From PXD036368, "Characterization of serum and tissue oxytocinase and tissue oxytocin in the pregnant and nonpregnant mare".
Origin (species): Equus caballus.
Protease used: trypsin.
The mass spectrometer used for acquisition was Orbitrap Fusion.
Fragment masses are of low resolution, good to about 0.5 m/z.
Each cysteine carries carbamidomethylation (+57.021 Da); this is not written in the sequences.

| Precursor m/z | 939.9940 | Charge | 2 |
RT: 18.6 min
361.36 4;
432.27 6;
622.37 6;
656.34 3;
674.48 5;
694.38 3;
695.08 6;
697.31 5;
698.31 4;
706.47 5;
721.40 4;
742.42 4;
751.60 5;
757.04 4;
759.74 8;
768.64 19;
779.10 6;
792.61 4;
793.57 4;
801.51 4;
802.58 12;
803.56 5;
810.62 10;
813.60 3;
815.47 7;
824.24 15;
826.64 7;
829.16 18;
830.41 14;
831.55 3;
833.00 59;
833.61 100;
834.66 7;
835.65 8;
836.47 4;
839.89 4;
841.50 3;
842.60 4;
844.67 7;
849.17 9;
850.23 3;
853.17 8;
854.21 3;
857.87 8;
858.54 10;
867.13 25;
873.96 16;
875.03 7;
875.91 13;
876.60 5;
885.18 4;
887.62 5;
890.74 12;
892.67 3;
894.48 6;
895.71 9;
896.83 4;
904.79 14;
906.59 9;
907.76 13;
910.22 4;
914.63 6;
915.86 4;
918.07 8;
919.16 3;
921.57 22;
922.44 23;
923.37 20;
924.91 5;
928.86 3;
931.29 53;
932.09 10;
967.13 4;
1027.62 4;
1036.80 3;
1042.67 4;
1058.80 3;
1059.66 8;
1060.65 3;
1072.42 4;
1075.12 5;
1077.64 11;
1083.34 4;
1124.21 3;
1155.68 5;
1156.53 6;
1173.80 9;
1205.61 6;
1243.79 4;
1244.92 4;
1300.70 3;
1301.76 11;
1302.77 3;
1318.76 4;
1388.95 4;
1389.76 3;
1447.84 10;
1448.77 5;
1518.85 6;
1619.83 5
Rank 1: VDEFSGANKEKLEATIK
Certainty: high, 99%
Elemental formula: C82H135N21O29; Intensity explained: 36%; Bond coverage: 12 of 16; Source protein: Thioredoxin (TXN, O97508); Position in protein: 86-102; Neutral mass: 1877.973 Da; Order not shown by the fragments: S5-A7, N8-E10
Assigned peaks: {"y3": 361.36, "y4": 432.27, "y6": 674.48, "y7": 802.58, "y10": 1173.80, "y13": 1388.95, "y14++": 768.64, "y15++": 833.00, "y16++": 890.74, "b7": 706.47, "b10": 1077.64, "b11": 1205.61, "b12": 1318.76, "b13": 1447.84, "b15": 1619.83, "b15++": 810.62, "b16++": 867.13, "y8-NH3": 914.63, "y9-NH3": 1042.67, "y10-H2O": 1155.68, "y15-H2O++": 824.24, "b12-H2O": 1300.70, "y12 or b12-NH3": 1301.76, "prec-H2O++": 931.29, "y7 M+1": 803.56, "y13 M+1": 1389.76, "b13 M+1": 1448.77}